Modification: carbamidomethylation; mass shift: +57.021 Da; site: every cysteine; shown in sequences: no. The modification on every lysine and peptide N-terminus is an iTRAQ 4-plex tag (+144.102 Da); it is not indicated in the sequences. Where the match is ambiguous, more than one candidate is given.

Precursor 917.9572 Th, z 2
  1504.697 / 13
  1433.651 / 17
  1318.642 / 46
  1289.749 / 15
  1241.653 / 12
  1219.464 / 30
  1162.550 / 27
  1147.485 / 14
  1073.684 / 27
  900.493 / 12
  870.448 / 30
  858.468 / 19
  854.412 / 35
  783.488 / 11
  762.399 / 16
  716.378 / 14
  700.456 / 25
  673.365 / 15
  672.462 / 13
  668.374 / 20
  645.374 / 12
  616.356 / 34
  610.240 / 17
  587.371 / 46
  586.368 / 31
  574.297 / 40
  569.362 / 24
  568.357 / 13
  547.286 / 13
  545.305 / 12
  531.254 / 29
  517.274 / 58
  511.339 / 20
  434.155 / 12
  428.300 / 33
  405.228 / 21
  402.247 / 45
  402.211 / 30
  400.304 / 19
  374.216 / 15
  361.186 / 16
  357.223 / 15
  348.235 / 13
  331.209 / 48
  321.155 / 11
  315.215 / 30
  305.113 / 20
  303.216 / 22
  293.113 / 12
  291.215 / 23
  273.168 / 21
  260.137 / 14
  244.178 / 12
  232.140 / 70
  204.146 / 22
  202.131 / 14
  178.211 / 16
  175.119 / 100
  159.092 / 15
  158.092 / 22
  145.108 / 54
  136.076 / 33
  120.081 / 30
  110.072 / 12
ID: SVADGVYETSFFVNR - 99%
Mods: only the fixed ones; Precursor error: -1.1 ppm; Bonds covered: 8 of 14; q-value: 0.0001; Source protein: H-2 class II histocompatibility antigen, A-B alpha chain (H2-Aa, P14434); Species: Mus musculus; Observed mass: 1833.900 Da; Residues the ladder does not order: Y7-E8, T9-N14
Annotation:
  1504.697 / 13 = y13
  1433.651 / 17 = y12
  1318.642 / 46 = y11
  1289.749 / 15 = unknown
  1241.653 / 12 = unknown
  1219.464 / 30 = unknown
  1162.550 / 27 = y9
  1147.485 / 14 = unknown
  1073.684 / 27 = unknown
  900.493 / 12 = unknown
  870.448 / 30 = y7
  858.468 / 19 = unknown
  854.412 / 35 = unknown
  783.488 / 11 = unknown
  762.399 / 16 = unknown
  716.378 / 14 = unknown
  700.456 / 25 = unknown
  673.365 / 15 = b6
  672.462 / 13 = unknown
  668.374 / 20 = unknown
  645.374 / 12 = unknown
  616.356 / 34 = unknown
  610.240 / 17 = unknown
  587.371 / 46 = unknown
  586.368 / 31 = unknown
  574.297 / 40 = b5
  569.362 / 24 = unknown
  568.357 / 13 = unknown
  547.286 / 13 = unknown
  545.305 / 12 = unknown
  531.254 / 29 = unknown
  517.274 / 58 = b4
  511.339 / 20 = unknown
  434.155 / 12 = unknown
  428.300 / 33 = unknown
  405.228 / 21 = unknown
  402.247 / 45 = b3
  402.211 / 30 = unknown
  400.304 / 19 = unknown
  374.216 / 15 = unknown
  361.186 / 16 = int FVN
  357.223 / 15 = unknown
  348.235 / 13 = unknown
  331.209 / 48 = b2
  321.155 / 11 = unknown
  315.215 / 30 = unknown
  305.113 / 20 = unknown
  303.216 / 22 = a2
  293.113 / 12 = int YE
  291.215 / 23 = unknown
  273.168 / 21 = unknown
  260.137 / 14 = unknown
  244.178 / 12 = unknown
  232.140 / 70 = b1
  204.146 / 22 = a1
  202.131 / 14 = unknown
  178.211 / 16 = unknown
  175.119 / 100 = y1
  159.092 / 15 = unknown
  158.092 / 22 = y1-NH3
  145.108 / 54 = whole tag
  136.076 / 33 = immonium Y
  120.081 / 30 = immonium F
  110.072 / 12 = unknown

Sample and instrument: The sample material stems from Mus musculus. Sample conditions: material: sperm; itraq mix: Cmtm4 knockout and wild type. Digestion protease: trypsin. The instrument was Q Exactive.